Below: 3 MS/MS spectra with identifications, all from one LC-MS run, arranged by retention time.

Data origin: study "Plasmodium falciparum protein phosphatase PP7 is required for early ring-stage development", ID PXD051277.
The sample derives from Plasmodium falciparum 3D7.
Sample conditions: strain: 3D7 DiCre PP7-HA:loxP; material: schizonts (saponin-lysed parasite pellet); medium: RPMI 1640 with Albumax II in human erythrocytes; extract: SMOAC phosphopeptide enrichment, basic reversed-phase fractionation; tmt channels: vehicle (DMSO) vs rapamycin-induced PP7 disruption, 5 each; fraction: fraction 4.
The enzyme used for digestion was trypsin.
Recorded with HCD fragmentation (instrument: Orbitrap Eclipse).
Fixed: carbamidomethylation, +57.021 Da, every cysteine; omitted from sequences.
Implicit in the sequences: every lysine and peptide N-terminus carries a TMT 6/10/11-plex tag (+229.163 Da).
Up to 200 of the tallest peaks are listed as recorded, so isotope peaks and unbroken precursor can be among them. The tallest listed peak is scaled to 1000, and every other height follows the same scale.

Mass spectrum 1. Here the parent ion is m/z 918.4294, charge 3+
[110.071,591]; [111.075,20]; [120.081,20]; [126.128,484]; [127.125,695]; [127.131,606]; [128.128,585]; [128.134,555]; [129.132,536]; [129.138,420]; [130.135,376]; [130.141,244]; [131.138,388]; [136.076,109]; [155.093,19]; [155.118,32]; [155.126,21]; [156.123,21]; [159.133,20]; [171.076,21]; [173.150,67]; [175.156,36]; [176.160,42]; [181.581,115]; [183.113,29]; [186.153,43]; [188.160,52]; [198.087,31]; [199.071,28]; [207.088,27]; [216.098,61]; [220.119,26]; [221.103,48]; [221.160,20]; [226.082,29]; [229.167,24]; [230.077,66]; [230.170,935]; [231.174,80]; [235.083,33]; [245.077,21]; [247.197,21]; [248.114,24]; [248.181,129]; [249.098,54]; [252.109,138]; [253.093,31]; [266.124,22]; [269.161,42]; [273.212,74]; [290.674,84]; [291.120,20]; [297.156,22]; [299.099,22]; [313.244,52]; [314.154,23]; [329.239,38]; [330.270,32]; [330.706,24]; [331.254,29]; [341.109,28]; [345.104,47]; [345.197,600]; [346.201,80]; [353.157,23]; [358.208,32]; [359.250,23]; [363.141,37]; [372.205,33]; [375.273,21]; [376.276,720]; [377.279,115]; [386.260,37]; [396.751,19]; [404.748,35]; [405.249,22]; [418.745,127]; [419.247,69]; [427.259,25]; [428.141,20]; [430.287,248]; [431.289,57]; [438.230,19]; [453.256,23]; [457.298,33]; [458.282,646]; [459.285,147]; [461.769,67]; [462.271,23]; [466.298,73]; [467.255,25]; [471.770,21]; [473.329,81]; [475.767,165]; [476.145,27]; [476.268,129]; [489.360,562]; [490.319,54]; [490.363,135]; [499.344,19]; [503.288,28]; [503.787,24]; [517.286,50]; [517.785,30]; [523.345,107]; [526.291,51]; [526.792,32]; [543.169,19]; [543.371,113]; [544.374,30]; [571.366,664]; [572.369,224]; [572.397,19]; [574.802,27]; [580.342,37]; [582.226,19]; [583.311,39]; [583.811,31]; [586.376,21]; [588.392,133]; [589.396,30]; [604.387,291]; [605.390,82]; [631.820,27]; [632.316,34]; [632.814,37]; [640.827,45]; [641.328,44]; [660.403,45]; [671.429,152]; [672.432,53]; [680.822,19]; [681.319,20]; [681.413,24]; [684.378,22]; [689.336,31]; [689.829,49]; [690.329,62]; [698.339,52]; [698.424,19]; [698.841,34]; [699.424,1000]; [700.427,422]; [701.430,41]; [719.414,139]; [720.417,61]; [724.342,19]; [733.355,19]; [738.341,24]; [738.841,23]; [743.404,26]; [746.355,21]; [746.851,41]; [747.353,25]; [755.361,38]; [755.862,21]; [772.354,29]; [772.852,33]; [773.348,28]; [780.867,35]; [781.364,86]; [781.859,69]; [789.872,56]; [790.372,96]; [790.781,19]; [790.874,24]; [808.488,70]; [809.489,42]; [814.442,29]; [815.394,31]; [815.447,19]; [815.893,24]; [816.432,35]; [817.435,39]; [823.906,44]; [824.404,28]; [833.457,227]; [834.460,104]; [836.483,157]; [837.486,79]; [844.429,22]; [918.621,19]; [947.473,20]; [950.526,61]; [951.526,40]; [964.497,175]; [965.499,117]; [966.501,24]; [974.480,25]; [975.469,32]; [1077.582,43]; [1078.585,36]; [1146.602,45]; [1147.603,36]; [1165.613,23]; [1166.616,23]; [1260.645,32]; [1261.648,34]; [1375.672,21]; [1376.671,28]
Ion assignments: 376.276 y(1) +K; 489.360 y(2) +I; 604.387 y(3) +D; 719.414 y(4) +D; 833.457 y(5) +N; 964.497 y(6) +M; 1077.582 y(7) +L; 345.197 b(1) +D; 458.282 b(2) +I; 571.366 b(3) +I; 699.424 b(4) +Q; 836.483 b(5) +H; 418.745 b(5)²⁺; 950.526 b(6) +N; 475.767 b(6)²⁺; 526.291 b(7)²⁺ +T; 1165.613 b(8) +N; 583.311 b(8)²⁺; 640.827 b(9)²⁺ +D; 698.339 b(10)²⁺ +D; 755.361 b(11)²⁺ +N; 359.250 y(1)-NH3; 586.376 y(3)-H2O; 816.432 y(5)-NH3; 947.473 y(6)-NH3; 1146.602 y(8)-H3PO4; 1260.645 y(9)-H3PO4; 1375.672 y(10)-H3PO4; 681.413 b(4)-H2O; 467.255 b(6)-NH3²⁺; 517.286 b(7)-H2O²⁺; 574.802 b(8)-NH3²⁺; 631.820 b(9)-H2O²⁺; 632.316 b(9)-NH3²⁺; 689.336 b(10)-H2O²⁺; 689.829 b(10)-NH3²⁺; 746.355 b(11)-H2O²⁺; 746.851 b(11)-NH3²⁺; 789.872 b(12)-H3PO4²⁺; 430.287 a(2); 543.371 a(3); 671.429 a(4); 808.488 a(5); 198.087 internal-NT-H2O; 216.098 internal-NT; 230.077 internal-ND; 252.109 internal-HN; 266.124 internal-QH; 345.104 internal-NDD; 353.157 internal-HNT; 476.145 internal-MNDD; 110.071 imm H; 230.170 cleaved tag; 126.128 tag reporter; 127.125 tag reporter; 127.131 tag reporter; 128.128 tag reporter; 128.134 tag reporter; 129.132 tag reporter; 129.138 tag reporter; 130.135 tag reporter; 130.141 tag reporter; 131.138 tag reporter; 111.075 imm H iso1; 231.174 cleaved tag iso1; 346.201 b(1) iso1; 377.279 y(1) iso1; 419.247 b(5)²⁺ iso1; 431.289 a(2) iso1; 459.285 b(2) iso1; 476.268 b(6)²⁺ iso1; 490.363 y(2) iso1; 517.785 b(7)-H2O²⁺ iso1; 526.792 b(7)²⁺ iso1; 544.374 a(3) iso1; 572.369 b(3) iso1; 583.811 b(8)²⁺ iso1; 605.390 y(3) iso1; 632.814 b(9)-NH3²⁺ iso1; 641.328 b(9)²⁺ iso1; 672.432 a(4) iso1; 690.329 b(10)-NH3²⁺ iso1; 698.841 b(10)²⁺ iso1; 700.427 b(4) iso1; 701.430 b(4) iso2; 720.417 y(4) iso1; 747.353 b(11)-NH3²⁺ iso1; 755.862 b(11)²⁺ iso1; 790.372 b(12)-H3PO4²⁺ iso1; 790.874 b(12)-H3PO4²⁺ iso2; 809.489 a(5) iso1; 834.460 y(5) iso1; 837.486 b(5) iso1; 951.526 b(6) iso1; 965.499 y(6) iso1; 966.501 y(6) iso2; 1078.585 y(7) iso1; 1147.603 y(8)-H3PO4 iso1; 1166.616 b(8) iso1; 1261.648 y(9)-H3PO4 iso1; 1376.671 y(10)-H3PO4 iso1
First choice: DIIQHNTNDDNS[Phospho]LMNDDIK [0.99]
Precursor mass error: -4.3 ppm
Explained intensity: 82%
Bonds covered: 18 of 18

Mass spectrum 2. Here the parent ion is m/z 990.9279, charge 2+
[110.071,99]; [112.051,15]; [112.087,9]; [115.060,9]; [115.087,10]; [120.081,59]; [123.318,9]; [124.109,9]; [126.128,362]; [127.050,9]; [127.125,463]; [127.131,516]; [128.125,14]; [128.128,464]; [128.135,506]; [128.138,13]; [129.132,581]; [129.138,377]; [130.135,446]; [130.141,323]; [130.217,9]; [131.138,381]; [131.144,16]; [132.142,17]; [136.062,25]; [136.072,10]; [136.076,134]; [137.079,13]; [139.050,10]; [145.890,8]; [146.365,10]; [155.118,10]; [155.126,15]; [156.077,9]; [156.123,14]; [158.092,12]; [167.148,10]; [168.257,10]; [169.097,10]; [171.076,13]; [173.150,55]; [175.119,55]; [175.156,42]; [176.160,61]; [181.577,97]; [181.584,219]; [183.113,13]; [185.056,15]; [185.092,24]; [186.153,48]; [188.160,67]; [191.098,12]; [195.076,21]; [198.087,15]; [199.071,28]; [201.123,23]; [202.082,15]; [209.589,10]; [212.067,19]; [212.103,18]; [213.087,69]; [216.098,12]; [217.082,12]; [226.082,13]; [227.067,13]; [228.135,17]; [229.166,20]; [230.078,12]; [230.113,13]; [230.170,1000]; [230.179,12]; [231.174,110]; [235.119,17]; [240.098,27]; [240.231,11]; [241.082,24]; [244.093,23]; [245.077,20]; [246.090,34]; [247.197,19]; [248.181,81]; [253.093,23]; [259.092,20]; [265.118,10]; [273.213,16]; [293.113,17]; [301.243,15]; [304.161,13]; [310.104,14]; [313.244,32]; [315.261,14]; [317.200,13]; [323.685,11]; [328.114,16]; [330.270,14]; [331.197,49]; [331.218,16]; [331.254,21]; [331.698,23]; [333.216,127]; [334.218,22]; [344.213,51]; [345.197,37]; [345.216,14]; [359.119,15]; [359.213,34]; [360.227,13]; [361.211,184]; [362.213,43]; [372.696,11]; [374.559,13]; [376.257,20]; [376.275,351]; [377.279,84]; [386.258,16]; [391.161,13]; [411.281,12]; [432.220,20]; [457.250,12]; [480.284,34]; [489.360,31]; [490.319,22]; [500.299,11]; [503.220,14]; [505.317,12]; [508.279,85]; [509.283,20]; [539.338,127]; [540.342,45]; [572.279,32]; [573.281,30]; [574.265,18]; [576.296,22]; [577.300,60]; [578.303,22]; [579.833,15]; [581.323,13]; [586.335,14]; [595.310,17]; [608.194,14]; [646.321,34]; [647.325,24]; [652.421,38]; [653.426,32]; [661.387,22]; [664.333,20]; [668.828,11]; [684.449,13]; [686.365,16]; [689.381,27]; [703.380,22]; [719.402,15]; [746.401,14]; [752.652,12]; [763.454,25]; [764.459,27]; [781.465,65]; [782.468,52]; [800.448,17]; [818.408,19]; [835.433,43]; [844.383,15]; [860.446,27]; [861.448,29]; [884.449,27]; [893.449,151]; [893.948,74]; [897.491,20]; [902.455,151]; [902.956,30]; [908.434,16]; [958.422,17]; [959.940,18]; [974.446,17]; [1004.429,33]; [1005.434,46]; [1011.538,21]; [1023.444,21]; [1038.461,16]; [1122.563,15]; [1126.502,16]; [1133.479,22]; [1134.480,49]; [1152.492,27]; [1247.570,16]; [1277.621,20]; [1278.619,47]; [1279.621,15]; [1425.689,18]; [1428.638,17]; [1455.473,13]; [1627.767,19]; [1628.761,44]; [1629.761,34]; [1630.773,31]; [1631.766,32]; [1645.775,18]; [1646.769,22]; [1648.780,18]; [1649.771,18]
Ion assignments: 376.275 y(1) +K; 539.338 y(2) +Y; 652.421 y(3) +L; 781.465 y(4) +E; 361.211 b(1) +M; 508.279 b(2) +F; 763.454 y(4)-H2O; 577.300 b(3)-H3PO4; 333.216 a(1); 480.284 a(2); 359.119 internal-END; 120.081 imm F; 136.076 imm Y; 230.170 cleaved tag; 126.128 tag reporter; 127.125 tag reporter; 127.131 tag reporter; 128.125 tag reporter; 128.128 tag reporter; 128.135 tag reporter; 128.138 tag reporter; 129.132 tag reporter; 129.138 tag reporter; 130.135 tag reporter; 130.141 tag reporter; 131.138 tag reporter; 131.144 tag reporter; 132.142 tag reporter iso1; 137.079 imm Y iso1; 231.174 cleaved tag iso1; 334.218 a(1) iso1; 362.213 b(1) iso1; 377.279 y(1) iso1; 509.283 b(2) iso1; 540.342 y(2) iso1; 578.303 b(3)-H3PO4 iso1; 653.426 y(3) iso1; 782.468 y(4) iso1
First choice: MFS[Phospho]S[Phospho]ENDELYK [0.99]
Precursor mass error: +0.9 ppm
Explained intensity: 64%
Bonds covered: 6 of 10

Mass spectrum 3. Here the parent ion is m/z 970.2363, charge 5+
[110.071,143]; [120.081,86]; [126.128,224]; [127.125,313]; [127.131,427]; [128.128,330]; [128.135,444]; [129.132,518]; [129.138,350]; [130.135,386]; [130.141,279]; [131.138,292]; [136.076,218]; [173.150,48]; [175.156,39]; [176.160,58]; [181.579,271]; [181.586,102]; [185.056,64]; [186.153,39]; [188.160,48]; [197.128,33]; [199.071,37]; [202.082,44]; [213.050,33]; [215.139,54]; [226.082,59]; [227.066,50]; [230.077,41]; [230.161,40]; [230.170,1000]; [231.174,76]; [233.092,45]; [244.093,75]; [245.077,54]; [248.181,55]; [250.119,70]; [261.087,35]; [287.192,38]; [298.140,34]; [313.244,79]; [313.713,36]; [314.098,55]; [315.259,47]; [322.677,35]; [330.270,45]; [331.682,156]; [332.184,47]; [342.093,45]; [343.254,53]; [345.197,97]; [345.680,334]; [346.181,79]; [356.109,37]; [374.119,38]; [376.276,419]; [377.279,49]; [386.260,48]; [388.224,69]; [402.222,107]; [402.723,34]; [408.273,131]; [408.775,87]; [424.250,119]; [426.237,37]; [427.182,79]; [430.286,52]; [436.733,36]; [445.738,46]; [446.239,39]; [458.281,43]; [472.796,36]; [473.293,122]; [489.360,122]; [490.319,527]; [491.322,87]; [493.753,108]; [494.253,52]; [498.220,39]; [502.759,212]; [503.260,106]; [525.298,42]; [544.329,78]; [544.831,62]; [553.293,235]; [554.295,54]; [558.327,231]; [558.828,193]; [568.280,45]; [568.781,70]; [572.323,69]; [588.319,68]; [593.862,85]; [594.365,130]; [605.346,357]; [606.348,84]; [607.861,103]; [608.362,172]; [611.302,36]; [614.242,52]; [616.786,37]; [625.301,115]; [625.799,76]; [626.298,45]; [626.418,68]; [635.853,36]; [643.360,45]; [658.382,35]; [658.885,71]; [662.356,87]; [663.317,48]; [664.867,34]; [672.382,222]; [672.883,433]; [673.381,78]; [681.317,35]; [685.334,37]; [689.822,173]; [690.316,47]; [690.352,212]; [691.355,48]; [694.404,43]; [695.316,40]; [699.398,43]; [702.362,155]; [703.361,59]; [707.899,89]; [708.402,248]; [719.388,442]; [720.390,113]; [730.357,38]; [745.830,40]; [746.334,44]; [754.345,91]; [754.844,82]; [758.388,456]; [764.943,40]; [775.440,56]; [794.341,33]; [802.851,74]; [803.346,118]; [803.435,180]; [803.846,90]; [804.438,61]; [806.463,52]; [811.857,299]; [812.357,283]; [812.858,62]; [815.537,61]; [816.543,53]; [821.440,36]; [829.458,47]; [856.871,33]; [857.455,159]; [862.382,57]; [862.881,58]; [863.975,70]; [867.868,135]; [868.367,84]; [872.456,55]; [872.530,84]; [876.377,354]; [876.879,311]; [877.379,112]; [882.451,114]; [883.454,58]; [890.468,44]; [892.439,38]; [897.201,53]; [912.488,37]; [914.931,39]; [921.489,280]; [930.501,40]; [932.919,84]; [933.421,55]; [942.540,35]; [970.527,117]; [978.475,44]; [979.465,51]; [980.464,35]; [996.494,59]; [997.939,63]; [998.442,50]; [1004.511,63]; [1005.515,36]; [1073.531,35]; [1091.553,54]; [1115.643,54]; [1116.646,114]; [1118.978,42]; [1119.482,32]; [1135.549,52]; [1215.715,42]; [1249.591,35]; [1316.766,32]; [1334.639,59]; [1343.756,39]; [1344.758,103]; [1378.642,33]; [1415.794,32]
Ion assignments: 376.276 y(1) +K; 490.319 y(2) +N; 605.346 y(3) +D; 719.388 y(4) +N; 882.451 y(5) +Y; 996.494 y(6) +N; 287.192 b(1) +G; 424.250 b(2) +H; 553.293 b(3) +E; 690.352 b(4) +H; 345.680 b(4)²⁺; 803.435 b(5) +L; 402.222 b(5)²⁺; 890.468 b(6) +S; 445.738 b(6)²⁺; 1004.511 b(7) +N; 502.759 b(7)²⁺; 1135.549 b(8) +M; 568.280 b(8)²⁺; 1249.591 b(9) +N; 625.301 b(9)²⁺; 1378.642 b(10) +E; 689.822 b(10)²⁺; 754.345 b(11)²⁺ +E; 811.857 b(12)²⁺ +D; 876.377 b(13)²⁺ +E; 932.919 b(14)²⁺ +I; 1118.978 b(17)²⁺ +ENE; 473.293 y(2)-NH3; 588.319 y(3)-NH3; 702.362 y(4)-NH3; 978.475 y(6)-H2O; 979.465 y(6)-NH3; 872.456 b(6)-H2O; 436.733 b(6)-H2O²⁺; 493.753 b(7)-H2O²⁺; 616.786 b(9)-NH3²⁺; 745.830 b(11)-NH3²⁺; 802.851 b(12)-H2O²⁺; 803.346 b(12)-NH3²⁺; 867.868 b(13)-NH3²⁺; 525.298 a(3); 662.356 a(4); 775.440 a(5); 202.082 internal-SN; 226.082 internal-NE-H2O; 227.066 internal-ED-H2O; 230.077 internal-DN; 244.093 internal-NE; 245.077 internal-ED; 356.109 internal-EED-H2O; 374.119 internal-EED; 110.071 imm H; 120.081 imm F; 136.076 imm Y; 230.170 cleaved tag; 126.128 tag reporter; 127.125 tag reporter; 127.131 tag reporter; 128.128 tag reporter; 128.135 tag reporter; 129.132 tag reporter; 129.138 tag reporter; 130.135 tag reporter; 130.141 tag reporter; 131.138 tag reporter; 231.174 cleaved tag iso1; 346.181 b(4)²⁺ iso1; 377.279 y(1) iso1; 402.723 b(5)²⁺ iso1; 446.239 b(6)²⁺ iso1; 491.322 y(2) iso1; 494.253 b(7)-H2O²⁺ iso1; 503.260 b(7)²⁺ iso1; 554.295 b(3) iso1; 606.348 y(3) iso1; 625.799 b(9)²⁺ iso1; 626.298 b(9)²⁺ iso2; 691.355 b(4) iso1; 703.361 y(4)-NH3 iso1; 720.390 y(4) iso1; 746.334 b(11)-NH3²⁺ iso1; 754.844 b(11)²⁺ iso1; 803.846 b(12)-NH3²⁺ iso1; 804.438 b(5) iso1; 812.357 b(12)²⁺ iso1; 812.858 b(12)²⁺ iso2; 868.367 b(13)-NH3²⁺ iso1; 876.879 b(13)²⁺ iso1; 877.379 b(13)²⁺ iso2; 883.454 y(5) iso1; 933.421 b(14)²⁺ iso1; 980.464 y(6)-NH3 iso1; 1005.515 b(7) iso1; 1119.482 b(17)²⁺ iso1
First choice: GHEHLSNMNEEDEIENEIKDDNFELS[Phospho]DENYNDNK [0.99]
Precursor mass error: +0.4 ppm
Explained intensity: 63%
Bonds covered: 21 of 33